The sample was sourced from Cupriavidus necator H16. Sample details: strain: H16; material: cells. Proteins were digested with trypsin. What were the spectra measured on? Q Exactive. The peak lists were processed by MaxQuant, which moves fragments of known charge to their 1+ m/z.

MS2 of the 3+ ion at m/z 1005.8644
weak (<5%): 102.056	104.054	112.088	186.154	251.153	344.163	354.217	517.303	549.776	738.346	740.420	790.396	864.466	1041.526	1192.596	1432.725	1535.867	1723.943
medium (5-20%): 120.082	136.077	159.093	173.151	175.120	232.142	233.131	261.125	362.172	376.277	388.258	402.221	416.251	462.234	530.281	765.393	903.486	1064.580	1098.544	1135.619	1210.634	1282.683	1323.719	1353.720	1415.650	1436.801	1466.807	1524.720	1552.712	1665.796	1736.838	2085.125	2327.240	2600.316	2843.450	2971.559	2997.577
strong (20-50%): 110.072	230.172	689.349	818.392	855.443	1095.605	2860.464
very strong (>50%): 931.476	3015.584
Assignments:
m/z 102.06: immonium E
m/z 112.09: immonium R-NH3
m/z 120.08: immonium F
m/z 136.08: immonium Y
m/z 159.09: immonium W
m/z 175.12: y1+
m/z 230.17: intact tag
m/z 232.14: y2+
m/z 233.13: int. PY-CO
m/z 261.13: int. PY
m/z 344.16: int. PYT-H2O
m/z 362.17: int. PYT
m/z 388.26: a1+
m/z 416.25: b1+
m/z 462.23: y4+
m/z 517.30: b2+
m/z 689.35: b4+
m/z 738.35: y6+
m/z 790.40: a5+
m/z 818.39: b5+
m/z 903.49: a6+
m/z 931.48: b6+
m/z 1095.61: y7+
m/z 1210.63: y8+
m/z 1323.72: y9+
m/z 1436.80: y10+
m/z 1535.87: y11+
m/z 1723.94: y13+
m/z 2085.13: y16+
m/z 2327.24: y18+
m/z 3015.58: precursor+
Candidate: [TMT6plex]-WTGDELPYTSTVIIDK[TMT6plex]FETEGR (secure)
Mods: a TMT 6/10/11-plex tag on the N-terminus and a TMT 6/10/11-plex tag on K16
Elemental formula: C131[13C]8H213N29[15N]2O43
Calculated mass: 3014.5643 Da
Error: +2.4 ppm
Intensity explained: 63%
Protein match: GTPase Era (era, Q0K8N4)
Species: Cupriavidus necator
Precursor neutral mass: 3014.571 Da
Stretches of unproven order: G3-D4, P7-T9, S10-T11, F17-E18, T19-E20